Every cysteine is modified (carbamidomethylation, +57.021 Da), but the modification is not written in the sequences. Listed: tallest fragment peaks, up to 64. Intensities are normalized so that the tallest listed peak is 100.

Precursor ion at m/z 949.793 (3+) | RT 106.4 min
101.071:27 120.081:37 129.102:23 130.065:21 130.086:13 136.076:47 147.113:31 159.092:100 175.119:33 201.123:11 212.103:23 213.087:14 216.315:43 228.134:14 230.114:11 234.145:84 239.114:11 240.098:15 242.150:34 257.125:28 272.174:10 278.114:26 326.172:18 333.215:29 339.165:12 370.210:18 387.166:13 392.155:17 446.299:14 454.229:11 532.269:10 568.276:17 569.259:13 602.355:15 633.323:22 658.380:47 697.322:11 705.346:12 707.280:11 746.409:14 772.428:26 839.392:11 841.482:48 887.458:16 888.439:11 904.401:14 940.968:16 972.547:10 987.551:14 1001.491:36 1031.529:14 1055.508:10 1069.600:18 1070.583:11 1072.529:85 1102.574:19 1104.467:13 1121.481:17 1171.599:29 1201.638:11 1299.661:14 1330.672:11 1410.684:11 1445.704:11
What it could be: {"YNNWETIEAWIQQVANDNPDLVSK": 0.99}
Theoretical neutral mass: 2846.3511 Da; Cleavages seen: 15 of 23; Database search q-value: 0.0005; Protein: Carboxypeptidase B (Cpb1, B2RS76); Location: 117-140; Observed mass: 2846.357 Da; Order not fixed by the main ion series: Y1-N2, W4-E5, T6-A9, W10-Q12, P19-D20
Annotated peaks: Imm-Q at 101.07, y1-18 at 129.10, y1-17 at 130.09, Imm-Y at 136.08, y1 at 147.11, Imm-W at 159.09, int NP at 212.10, int PD at 213.09, int QV at 228.13, y2 at 234.15, int IQ at 242.15, int QQ at 257.13, b2 at 278.11, int PDL at 326.17, y3 at 333.22, int IQQ at 370.21, int EAW at 387.17, b3 at 392.16, y4 at 446.30, y6 at 658.38, b5 at 707.28, y7 at 772.43, y8 at 887.46, y9 at 1001.49, y10-17 at 1055.51, y10 at 1072.53, b9-17 at 1104.47, b9 at 1121.48, y11 at 1171.60, y12 at 1299.66, y13-17 at 1410.68

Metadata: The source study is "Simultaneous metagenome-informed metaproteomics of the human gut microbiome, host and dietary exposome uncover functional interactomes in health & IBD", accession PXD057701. Species in the dataset: Homo sapiens and Mus musculus. For digestion, trypsin was used. Fragment ions were generated by HCD.